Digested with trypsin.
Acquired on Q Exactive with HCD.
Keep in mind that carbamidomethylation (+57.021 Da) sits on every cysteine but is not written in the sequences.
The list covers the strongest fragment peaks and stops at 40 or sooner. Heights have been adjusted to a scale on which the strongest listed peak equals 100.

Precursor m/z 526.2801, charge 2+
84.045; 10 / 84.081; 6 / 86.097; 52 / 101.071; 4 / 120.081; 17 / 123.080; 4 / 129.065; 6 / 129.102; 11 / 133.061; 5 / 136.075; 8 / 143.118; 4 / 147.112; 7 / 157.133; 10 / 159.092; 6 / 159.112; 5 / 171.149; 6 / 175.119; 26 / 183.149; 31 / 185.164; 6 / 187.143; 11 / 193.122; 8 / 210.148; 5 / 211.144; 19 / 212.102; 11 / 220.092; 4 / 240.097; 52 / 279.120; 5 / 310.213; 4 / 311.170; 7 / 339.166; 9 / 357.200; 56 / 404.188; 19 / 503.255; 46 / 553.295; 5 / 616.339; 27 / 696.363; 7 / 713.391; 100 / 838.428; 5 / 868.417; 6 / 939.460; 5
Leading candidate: [Gln->pyro-Glu]-QQVPLVNDR (firm, 99%)
PTMs: cyclisation to pyroglutamate on the N-terminus
Chemical formula: C45H74N14O15
Theoretical neutral mass: 1050.5458 Da
Error: -0.2 ppm
Matched intensity: 76%
Measured neutral mass: 1050.546 Da
Ions assigned:
- 175.119: y1 +R
- 404.188: y3 +ND
- 503.255: y4 +V
- 616.339: y5 +L
- 713.391: y6 +P
- 357.200: y6 2+
- 240.097: b2 +[Gln->pyro-Glu]-QQ
- 339.166: b3 +V
- 696.363: y6-NH3
- 84.045: a1
- 212.102: a2
- 311.170: a3
- 183.149: int(PL-CO)
- 211.144: int(PL)
- 310.213: int(VPL)
- 86.097: Imm-L/I
- 101.071: Imm-Q